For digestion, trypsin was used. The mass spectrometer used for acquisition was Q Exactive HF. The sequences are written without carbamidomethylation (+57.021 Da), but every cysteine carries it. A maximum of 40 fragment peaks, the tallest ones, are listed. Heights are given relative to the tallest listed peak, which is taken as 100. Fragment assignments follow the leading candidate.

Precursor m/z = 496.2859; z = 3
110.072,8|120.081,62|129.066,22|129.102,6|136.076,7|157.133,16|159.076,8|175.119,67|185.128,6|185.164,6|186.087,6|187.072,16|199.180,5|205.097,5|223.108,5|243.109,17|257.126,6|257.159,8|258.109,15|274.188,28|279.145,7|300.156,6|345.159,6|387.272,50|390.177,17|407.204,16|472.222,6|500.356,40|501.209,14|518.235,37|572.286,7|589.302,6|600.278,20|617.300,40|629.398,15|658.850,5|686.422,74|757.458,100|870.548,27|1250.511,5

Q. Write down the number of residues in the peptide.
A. Residue count: 14.

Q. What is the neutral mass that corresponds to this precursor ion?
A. 1485.836 Da, from (m/z − 1.00728) × 3.

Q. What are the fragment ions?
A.
175.119  y1
274.188  y2
387.272  y3
500.356  y4
629.398  y5
686.422  y6
757.458  y7
870.548  y8
205.097  b2
390.177  b4
518.235  b5
617.300  b6
257.159  y2-NH3
501.209  b5-NH3
600.278  b6-NH3
129.066  internal-AG
157.133  internal-LA-CO
159.076  internal-GE-CO
185.128  internal-LA
186.087  internal-GQ
187.072  internal-GE
243.109  internal-GGQ
257.126  internal-QQ
258.109  internal-AGE
300.156  internal-GEI
120.081  Imm-F

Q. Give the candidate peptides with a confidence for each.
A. {"FGGQQVLAGEIIVR": "near certain"}